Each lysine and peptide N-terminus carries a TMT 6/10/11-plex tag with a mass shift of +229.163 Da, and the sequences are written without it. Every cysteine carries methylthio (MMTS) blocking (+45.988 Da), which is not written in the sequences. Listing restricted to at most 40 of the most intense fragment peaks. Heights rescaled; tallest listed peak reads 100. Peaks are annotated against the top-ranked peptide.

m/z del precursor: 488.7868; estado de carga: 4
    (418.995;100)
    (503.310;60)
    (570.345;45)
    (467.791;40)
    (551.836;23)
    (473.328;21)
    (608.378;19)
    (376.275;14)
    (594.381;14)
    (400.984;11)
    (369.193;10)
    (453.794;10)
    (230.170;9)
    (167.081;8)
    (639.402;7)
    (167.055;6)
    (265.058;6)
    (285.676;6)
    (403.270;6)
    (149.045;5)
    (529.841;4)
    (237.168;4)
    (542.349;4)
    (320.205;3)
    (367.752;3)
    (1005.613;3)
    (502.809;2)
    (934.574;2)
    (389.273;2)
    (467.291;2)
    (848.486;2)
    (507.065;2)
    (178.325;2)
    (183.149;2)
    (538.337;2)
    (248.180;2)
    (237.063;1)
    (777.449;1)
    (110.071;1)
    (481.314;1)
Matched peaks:
| m/z | ion |
|---|---|
| 230.170 | whole tag |
| 237.063 | internal PS[Phospho]-CO |
| 237.168 | y2^2+ |
| 265.058 | internal PS[Phospho] |
| 320.205 | y4-H3PO4^2+ |
| 367.752 | b2^2+ |
| 369.193 | y4^2+ |
| 376.275 | y1 |
| 403.270 | b3^2+ |
| 467.791 | b4^2+ |
| 473.328 | y2 |
| 503.310 | b5^2+ |
| 542.349 | y3-H3PO4 |
| 551.836 | b6^2+ |
| 608.378 | b7^2+ |
| 639.402 | y4-H3PO4 |
| 934.574 | b4 |
| 1005.613 | b5 |
Match: FKAEAPLPS[Phospho]PK
Reliability: 99%
Molecular formula: C80[13C]12H150N16[15N]3O24P
Backbone bonds with an ion: 8 of 10
Protein: AHNAK nucleoprotein (Ahnak, E9Q616)
Protein positions: 4882-4892
Protein's organism: Mus musculus

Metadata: Species sampled: Mus musculus. The sample: strain: C57BL/6J; material: quadriceps muscle; extract: TiO2 phosphopeptide enrichment (acetyl-lysine flow-through); sex: female; mixed groups: young, aged, aged + Corylin, pooled reference. The protein sample was treated with trypsin for digestion. The instrument in this experiment was Orbitrap Fusion Lumos.